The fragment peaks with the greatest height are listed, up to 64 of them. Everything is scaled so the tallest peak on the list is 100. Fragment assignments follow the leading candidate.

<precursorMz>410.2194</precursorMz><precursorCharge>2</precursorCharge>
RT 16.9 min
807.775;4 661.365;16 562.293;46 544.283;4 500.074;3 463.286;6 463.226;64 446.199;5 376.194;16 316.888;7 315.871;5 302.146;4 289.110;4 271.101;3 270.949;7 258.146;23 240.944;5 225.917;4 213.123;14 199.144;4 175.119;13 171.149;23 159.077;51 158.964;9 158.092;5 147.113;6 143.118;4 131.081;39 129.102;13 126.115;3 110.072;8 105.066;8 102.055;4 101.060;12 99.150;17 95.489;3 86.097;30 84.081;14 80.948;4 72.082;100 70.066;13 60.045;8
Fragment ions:
a1 60.045
imm. V 72.082
a2 131.081
y1-NH3 158.092
b2 159.077
internal-VV-CO 171.149
y1 175.119
internal-VV 199.144
b3 258.146
y3-NH3 302.146
y4 376.194
y5-NH3 446.199
y5 463.226
y6-H2O 544.283
y6 562.293
y7 661.365
Proposed sequence: SAVVSGGSR (0.99)
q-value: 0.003

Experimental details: Middle Palaeolithic bone tools from an archaeological site in northern France were studied with a combined zooarchaeological, taphonomic, palaeoproteomic, use-wear and experimental approach. Palaeoproteomics was used to identify the animal taxa (bovids, rhinoceroses, cervids) chosen as raw material for the tools. Each run is one archaeological bone specimen. The digestion used trypsin. MS/MS fragmentation: HCD.